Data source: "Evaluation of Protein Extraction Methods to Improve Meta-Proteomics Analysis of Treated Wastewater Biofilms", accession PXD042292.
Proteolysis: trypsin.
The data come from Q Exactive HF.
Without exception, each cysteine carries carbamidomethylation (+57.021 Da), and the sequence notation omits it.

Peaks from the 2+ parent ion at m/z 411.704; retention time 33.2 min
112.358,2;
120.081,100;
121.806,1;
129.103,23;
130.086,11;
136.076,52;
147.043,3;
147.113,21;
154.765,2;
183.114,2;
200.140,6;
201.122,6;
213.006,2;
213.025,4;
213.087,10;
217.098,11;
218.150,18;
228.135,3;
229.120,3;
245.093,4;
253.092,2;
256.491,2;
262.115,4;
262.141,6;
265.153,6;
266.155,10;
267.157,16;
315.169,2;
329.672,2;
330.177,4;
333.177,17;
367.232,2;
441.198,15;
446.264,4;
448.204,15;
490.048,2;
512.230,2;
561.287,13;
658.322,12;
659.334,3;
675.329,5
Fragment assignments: 147.113 -> y1 +K, 262.141 -> y2 +D, 333.177 -> y3 +A, 448.204 -> y4 +D, 561.287 -> y5 +I, 675.329 -> y6 +N, 262.115 -> b2 +FN, 129.103 -> y1-H2O, 130.086 -> y1-NH3, 315.169 -> y3-H2O, 245.093 -> b2-NH3, 200.140 -> int NI-CO, 201.122 -> int ID-CO, 228.135 -> int NI, 229.120 -> int ID, 120.081 -> F immonium
Match: FNIDADK - 0.99
Modifications: none | Share of listed intensity explained: 56% | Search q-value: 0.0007 | Taxon: Escherichia coli | Observed mass: 821.393 Da | Residues whose order the peaks leave open: none